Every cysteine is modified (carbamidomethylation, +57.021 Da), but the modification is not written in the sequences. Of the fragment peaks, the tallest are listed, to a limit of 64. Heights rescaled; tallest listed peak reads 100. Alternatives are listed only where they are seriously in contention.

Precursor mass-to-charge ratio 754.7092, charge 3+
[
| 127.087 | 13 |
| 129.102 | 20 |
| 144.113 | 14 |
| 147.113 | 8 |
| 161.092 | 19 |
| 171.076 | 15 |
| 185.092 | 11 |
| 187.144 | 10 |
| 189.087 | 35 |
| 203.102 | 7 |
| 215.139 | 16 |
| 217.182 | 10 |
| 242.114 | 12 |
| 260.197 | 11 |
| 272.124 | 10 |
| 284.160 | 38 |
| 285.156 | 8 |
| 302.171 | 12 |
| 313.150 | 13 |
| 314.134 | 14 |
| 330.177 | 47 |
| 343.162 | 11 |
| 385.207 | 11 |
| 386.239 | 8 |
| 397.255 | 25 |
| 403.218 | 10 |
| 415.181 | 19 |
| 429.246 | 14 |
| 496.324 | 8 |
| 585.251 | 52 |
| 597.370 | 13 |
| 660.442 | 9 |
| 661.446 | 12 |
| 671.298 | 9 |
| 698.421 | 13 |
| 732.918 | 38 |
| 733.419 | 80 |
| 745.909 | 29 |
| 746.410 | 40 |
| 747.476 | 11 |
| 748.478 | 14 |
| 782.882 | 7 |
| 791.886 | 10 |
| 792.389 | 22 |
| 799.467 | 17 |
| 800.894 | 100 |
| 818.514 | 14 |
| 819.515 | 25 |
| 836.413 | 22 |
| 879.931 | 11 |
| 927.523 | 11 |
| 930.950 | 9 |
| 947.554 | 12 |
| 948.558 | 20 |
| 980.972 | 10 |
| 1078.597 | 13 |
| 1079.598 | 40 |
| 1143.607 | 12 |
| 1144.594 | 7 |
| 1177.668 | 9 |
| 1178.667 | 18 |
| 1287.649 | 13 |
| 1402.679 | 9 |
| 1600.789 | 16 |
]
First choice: TSITTSAPTDGSSEQTTTVHLK (prob. 99%)
Modifications: none
Elemental formula: C93H156N26O39
Calculated mass: 2261.1023 Da
Precursor mass error: +1.5 ppm
Share of listed intensity explained: 40%
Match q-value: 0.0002
Protein: 20S-pre-rRNA D-site endonuclease NOB1 (A0A0F7SK01)
Position in protein: 445-466
Annotated peaks:
y15++: 800.894
b3-H2O: 284.160
b2: 189.087
y3: 397.255
y16++: 836.413
y1-H2O: 129.102
a2: 161.092
y7: 799.467
y15: 1600.789
b2-H2O: 171.076
int(PTD): 314.134
y5: 597.370
y6: 698.421
y12: 1287.649
y10: 1143.607
b3: 302.171
y8: 927.523
y17++: 879.931
y2: 260.197
b4-H2O: 385.207
y19++: 980.972
b4: 403.218
y15-H2O++: 791.886
y13: 1402.679
y1: 147.113
y4: 496.324

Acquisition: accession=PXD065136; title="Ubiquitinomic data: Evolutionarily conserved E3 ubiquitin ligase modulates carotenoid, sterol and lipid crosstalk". The sample was sourced from Phaffia rhodozyma. Conditions of this sample: strain: CBS 6938; material: cells; time: 12 h culture; extract: K-ε-GG ubiquitin remnant peptide enrichment. Digestion: trypsin. Measured on Q Exactive HF-X (HCD).